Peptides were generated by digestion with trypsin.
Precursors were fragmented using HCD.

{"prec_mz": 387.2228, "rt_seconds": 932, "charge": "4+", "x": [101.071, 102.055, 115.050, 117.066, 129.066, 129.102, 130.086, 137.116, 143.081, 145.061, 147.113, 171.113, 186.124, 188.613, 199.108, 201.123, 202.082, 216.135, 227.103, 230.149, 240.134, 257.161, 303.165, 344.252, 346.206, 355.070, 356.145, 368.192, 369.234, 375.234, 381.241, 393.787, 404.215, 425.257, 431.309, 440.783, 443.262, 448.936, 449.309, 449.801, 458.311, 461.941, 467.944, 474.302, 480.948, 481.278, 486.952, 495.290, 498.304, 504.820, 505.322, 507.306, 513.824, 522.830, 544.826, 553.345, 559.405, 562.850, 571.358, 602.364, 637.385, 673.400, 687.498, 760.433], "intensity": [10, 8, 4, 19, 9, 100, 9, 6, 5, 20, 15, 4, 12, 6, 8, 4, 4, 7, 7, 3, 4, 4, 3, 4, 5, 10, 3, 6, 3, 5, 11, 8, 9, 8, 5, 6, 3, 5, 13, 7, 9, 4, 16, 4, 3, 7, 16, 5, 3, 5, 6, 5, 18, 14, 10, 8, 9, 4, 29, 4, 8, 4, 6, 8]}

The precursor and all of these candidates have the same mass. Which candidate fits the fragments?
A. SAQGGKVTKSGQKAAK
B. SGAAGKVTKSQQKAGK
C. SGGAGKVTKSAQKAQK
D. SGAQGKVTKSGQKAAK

C

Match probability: 0.99
Assignments: 147.113 (y1), 346.206 (y3), 474.302 (y4), 602.364 (y5), 673.400 (y6), 760.433 (y7), 495.290 (y9++), 544.826 (y10++), 637.385 (y12++), 425.257 (y12+++), 448.936 (y13+++), 467.944 (y14+++), 486.952 (y15+++), 145.061 (b2), 202.082 (b3), 129.102 (y1-H2O), 130.086 (y1-NH3), 257.161 (y2-H2O), 117.066 (a2), 101.071 (immonium Q)
Probable second peptide in the scan: KSSTPEEVKKRKK, charge 4, m/z 386.98; its peaks: 216.135 (b2), 303.165 (b3), 404.215 (b4), 431.309 (y3), 559.405 (y4), 687.498 (y5)